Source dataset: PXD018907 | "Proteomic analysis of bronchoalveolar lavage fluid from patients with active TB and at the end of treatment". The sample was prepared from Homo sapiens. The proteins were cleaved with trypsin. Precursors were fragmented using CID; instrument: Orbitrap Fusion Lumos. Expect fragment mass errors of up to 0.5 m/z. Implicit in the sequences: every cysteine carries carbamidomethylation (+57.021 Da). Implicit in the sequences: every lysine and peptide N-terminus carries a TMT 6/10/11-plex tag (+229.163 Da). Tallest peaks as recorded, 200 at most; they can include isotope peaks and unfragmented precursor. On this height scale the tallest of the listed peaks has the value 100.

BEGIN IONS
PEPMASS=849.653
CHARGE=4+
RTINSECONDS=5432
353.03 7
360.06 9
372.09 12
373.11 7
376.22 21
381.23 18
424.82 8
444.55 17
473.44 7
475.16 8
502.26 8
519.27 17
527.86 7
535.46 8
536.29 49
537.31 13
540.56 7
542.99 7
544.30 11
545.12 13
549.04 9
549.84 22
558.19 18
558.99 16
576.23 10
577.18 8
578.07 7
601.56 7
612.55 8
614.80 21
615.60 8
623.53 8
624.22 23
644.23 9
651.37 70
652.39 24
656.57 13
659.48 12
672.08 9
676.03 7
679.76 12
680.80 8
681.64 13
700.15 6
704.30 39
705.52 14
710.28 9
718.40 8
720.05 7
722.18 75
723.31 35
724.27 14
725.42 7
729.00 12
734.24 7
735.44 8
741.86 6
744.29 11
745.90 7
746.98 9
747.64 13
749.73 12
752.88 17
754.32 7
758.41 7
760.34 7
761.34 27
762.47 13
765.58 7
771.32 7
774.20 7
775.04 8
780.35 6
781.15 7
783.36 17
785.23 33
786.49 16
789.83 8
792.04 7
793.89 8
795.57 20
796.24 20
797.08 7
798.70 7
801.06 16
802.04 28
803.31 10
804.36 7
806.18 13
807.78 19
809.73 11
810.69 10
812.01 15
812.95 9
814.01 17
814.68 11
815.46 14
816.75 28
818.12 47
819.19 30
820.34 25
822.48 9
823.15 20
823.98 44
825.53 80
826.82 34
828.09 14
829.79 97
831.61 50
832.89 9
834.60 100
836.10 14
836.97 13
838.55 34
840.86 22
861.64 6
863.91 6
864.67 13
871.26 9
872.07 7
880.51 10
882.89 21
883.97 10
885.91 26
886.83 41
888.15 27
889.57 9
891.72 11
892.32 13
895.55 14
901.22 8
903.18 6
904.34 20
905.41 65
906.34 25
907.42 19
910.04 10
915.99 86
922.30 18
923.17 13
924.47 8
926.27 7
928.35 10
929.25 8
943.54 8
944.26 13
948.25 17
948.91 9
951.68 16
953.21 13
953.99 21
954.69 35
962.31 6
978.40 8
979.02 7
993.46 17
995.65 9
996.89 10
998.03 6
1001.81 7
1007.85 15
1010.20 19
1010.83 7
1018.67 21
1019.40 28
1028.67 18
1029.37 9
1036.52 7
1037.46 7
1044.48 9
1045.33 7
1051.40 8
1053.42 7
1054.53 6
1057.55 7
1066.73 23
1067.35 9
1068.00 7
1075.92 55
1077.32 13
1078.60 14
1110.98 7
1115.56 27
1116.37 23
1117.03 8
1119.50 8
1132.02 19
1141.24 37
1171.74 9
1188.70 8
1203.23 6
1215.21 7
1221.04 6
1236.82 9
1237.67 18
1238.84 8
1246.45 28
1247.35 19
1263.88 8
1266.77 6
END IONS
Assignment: AAFGQGSGPIMLDEVQCTGTEASLADCK with an aluminium ion in place of three protons (+23.958 Da); the site is not settled
Est. probability: 90%
Protein match: Galectin-3-binding protein (LGALS3BP, Q08380) | Location: 77-104
What each peak is:
  376.22 y1+ +K
  536.29 y2+ +C
  651.37 y3+ +D
  722.18 y4+ +A
  922.30 y6+ +SL
  993.46 y7+ +A
  1075.92 y17++
  1141.24 y18++ +M
  372.09 b2+ +AA
  519.27 b3+ +F
  576.23 b4+ +G
  704.30 b5+ +Q
  761.34 b6+ +G
  905.41 b8+ +SG
  1115.56 b10+ +PI
  915.99 b16++
  1246.45 b11+ or y20++
  537.31 y2+ iso1
  652.39 y3+ iso1
  723.31 y4+ iso1
  762.47 b6+ iso1
  906.34 b8+ iso1
  923.17 y6+ iso1
  1116.37 b10+ iso1